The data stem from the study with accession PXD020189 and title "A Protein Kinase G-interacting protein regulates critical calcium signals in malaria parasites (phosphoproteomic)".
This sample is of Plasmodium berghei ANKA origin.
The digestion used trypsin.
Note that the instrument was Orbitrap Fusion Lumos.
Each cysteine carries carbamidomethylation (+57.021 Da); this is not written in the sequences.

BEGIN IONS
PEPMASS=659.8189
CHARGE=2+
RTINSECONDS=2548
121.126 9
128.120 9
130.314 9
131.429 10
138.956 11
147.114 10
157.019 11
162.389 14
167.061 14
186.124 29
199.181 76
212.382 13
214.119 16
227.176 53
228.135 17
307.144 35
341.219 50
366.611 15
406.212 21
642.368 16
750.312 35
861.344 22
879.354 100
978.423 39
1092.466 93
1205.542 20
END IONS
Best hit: ILNVEDNDVCK
ID confidence: secure, 99%
Runners-up: none found
Elemental formula: C54H91N15O21S
Monoisotopic mass: 1317.6235 Da
Error: -0.2 ppm
Bond coverage: 8 of 10
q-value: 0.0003
Source protein: Cilia- and flagella-associated protein 61 N-terminal domain-containing protein (PBANKA_1450400, A0A509ASL6)
Observed mass: 1317.623 Da
Annotation: 147.11 = y1; 186.12 = internal NV-CO; 199.18 = a2; 214.12 = internal NV; 227.18 = b2; 228.14 = internal LN; 307.14 = y2; 341.22 = b3; 406.21 = y3; 750.31 = y6; 861.34 = y7-H2O; 879.35 = y7; 978.42 = y8; 1092.47 = y9; 1205.54 = y10